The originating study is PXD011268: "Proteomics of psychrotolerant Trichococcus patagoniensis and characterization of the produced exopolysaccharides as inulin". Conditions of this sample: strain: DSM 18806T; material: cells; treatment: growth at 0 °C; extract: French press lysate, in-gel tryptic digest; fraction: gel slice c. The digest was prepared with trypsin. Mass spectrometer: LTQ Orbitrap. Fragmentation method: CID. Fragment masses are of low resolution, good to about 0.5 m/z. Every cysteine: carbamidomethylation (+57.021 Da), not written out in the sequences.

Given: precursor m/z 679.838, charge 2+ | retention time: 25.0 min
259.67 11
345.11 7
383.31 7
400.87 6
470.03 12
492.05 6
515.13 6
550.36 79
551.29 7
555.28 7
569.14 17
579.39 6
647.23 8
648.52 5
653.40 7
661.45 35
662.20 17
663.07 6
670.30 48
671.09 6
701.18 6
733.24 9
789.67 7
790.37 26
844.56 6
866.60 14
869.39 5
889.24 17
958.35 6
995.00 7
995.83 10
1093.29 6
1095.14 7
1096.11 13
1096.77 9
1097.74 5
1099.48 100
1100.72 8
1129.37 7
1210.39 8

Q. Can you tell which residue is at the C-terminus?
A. Arginine (R).

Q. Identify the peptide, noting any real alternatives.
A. MQPIVGSMNPER
Certainty: 99%

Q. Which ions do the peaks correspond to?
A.
- y3, 400.87
- y4, 515.13
- y6, 733.24
- y7, 790.37
- y8, 889.24
- y10, 1099.48
- y10^2, 550.36
- b2, 259.67
- b4, 470.03
- b5, 569.14
- b9, 958.35
- y11-17, 1210.39

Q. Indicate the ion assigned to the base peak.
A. Ion: y10. m/z: 1099.48. Corresponds to the last 10 residues (PIVGSMNPER), charge 1+.

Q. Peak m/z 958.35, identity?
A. m/z 958.35 is due to b9, that is, the first 9 residues (MQPIVGSMN), charge 1+.

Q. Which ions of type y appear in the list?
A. y3, y4, y6, y7, y8 and y10.

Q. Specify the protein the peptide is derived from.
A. Putative oxidoreductase (C8U37_11191, A0A2T5IJK2), residues 267 to 278.